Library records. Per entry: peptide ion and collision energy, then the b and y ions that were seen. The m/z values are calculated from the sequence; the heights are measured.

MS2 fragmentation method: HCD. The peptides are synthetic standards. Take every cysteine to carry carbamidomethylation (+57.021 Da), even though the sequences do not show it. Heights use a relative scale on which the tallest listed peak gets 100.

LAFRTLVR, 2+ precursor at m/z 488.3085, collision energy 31
175.119 | 100 <y1>; 185.128 | 15 <b2>;
274.187 | 2 <y2>; 322.714 | 2 <y5 2+>;
396.248 | 6 <y6 2+>; 431.767 | 7 <y7 2+>;
589.346 | 5 <b5>; 702.430 | 23 <b6>;
801.498 | 37 <b7>

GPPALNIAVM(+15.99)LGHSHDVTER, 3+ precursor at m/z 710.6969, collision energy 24
155.081 | 26 <b2>; 175.119 | 6 <y1>;
252.134 | 5 <b3>; 304.162 | 2 <y2>;
323.171 | 8 <b4>; 405.209 | 5 <y3>;
436.255 | 12 <b5>; 698.836 | 4 <y12 2+>;
734.354 | 20 <y13 2+>; 790.896 | 11 <y14 2+>;
847.918 | 27 <y15 2+>; 904.460 | 15 <y16 2+>;
939.978 | 14 <y17 2+>; 980.454 | 4 <y8>;
988.505 | 100 <y18 2+>

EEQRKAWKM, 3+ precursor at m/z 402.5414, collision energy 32
150.058 | 100 <y1>; 268.138 | 18 <y4 2+>;
278.153 | 45 <y2>; 332.186 | 3 <y5 2+>;
371.696 | 7 <b6 2+>; 410.237 | 5 <y6 2+>;
474.266 | 16 <y7 2+>; 528.783 | 49 <b8 2+>;
535.270 | 8 <y4>; 538.787 | 15 <y8 2+>;
543.252 | 11 <b4>; 671.347 | 19 <b5>;
742.384 | 14 <b6>; 928.464 | 17 <b7>

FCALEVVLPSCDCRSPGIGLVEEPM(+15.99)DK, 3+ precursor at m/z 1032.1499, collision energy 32
147.113 | 12 <y1>; 262.140 | 12 <y2>;
308.106 | 64 <b2>; 379.143 | 100 <b3>;
409.175 | 5 <y3>; 492.228 | 18 <b4>;
506.228 | 98 <y4>; 621.270 | 23 <b5>;
635.271 | 13 <y5>; 720.339 | 22 <b6>;
764.313 | 7 <y6>; 819.407 | 9 <b7>;
852.408 | 9 <y15 2+>; 863.382 | 7 <y7>;
976.466 | 5 <y8>; 1033.487 | 57 <y9>;
1081.979 | 42 <y19 2+>; 1138.521 | 16 <y20 2+>;
1188.056 | 11 <y21 2+>; 1300.645 | 7 <y12>;
1387.677 | 9 <y13>

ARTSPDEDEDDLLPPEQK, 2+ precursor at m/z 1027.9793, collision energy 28
228.146 | 1 <b2>; 275.171 | 5 <y2>;
501.267 | 6 <y4>; 598.320 | 100 <y5>;
628.305 | 7 <b6>; 711.404 | 4 <y6>;
824.488 | 4 <y7>; 872.374 | 5 <b8>;
939.515 | 3 <y8>; 1116.444 | 5 <b10>;
1183.584 | 1 <y10>; 1231.471 | 7 <b11>;
1344.555 | 5 <b12>; 1427.654 | 1 <y12>;
1457.639 | 49 <b13>; 1554.692 | 1 <b14>

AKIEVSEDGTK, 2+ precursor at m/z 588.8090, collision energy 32
147.113 | 9 <y1>; 200.139 | 100 <b2>;
248.160 | 4 <y2>; 305.182 | 42 <y3>;
313.223 | 36 <b3>; 318.645 | 1 <y6 2+>;
368.180 | 1 <y7 2+>; 420.209 | 18 <y4>;
442.266 | 8 <b4>; 489.243 | 1 <y9 2+>;
541.334 | 5 <b5>; 549.251 | 8 <y5>;
553.290 | 26 <y10 2+>; 628.366 | 1 <b6>;
636.284 | 38 <y6>; 735.352 | 38 <y7>;
757.409 | 1 <b7>; 864.395 | 66 <y8>;
872.436 | 3 <b8>; 929.457 | 1 <b9>;
977.479 | 88 <y9>; 1030.505 | 1 <b10>;
1105.573 | 1 <y10>